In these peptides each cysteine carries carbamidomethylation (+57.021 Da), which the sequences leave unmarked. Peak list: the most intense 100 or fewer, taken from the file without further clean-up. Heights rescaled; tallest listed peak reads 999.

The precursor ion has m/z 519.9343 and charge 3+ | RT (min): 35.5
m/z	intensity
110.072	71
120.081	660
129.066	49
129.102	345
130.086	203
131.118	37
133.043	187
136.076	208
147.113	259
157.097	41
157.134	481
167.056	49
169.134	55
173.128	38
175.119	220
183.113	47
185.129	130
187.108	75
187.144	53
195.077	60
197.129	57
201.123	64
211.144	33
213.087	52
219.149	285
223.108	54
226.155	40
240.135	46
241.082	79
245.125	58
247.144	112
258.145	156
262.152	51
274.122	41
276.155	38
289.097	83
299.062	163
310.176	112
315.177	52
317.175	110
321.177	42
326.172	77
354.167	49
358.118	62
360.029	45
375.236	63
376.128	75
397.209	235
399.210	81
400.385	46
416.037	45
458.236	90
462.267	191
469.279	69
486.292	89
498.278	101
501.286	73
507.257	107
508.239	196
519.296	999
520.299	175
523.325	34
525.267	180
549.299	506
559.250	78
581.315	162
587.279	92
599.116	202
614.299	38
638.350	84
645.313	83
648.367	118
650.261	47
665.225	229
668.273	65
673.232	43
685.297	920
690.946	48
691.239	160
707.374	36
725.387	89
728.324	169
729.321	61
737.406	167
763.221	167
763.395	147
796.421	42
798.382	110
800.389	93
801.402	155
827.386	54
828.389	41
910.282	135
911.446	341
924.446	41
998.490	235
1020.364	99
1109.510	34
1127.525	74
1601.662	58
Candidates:
1) AIFVEPTNVEHSSK - confident
Formula: C69H108N18O23; Monoisotopic mass: 1556.7835 Da; Share of listed intensity explained: 21%; Bond coverage: 8 of 13; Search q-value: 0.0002; Measured neutral mass: 1556.781 Da; Order not shown by the fragments: A1-I2, F3-V4, P6-T7, N8-V9
Fragment annotation: 147.113 y1, 321.177 y3, 458.236 y4, 587.279 y5, 800.389 y7, 998.490 y9, 1127.525 y10, 185.129 b2, 129.102 y1-H2O, 130.086 y1-NH3, 157.134 a2, 326.172 int VEP, 110.072 immonium H, 120.081 immonium F
Looks chimeric with: LAQDSGWGVM[+15.9949]VSHR, charge 3, m/z 520.25; its peaks: 175.119 y1, 399.210 y3, 498.278 y4, 645.313 y5, 801.402 y7

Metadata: The sample was sourced from Schistosoma mansoni. Sample details: material: esophageal fragment; time: adult, 45 days after mouse infection. The proteins were cleaved with trypsin.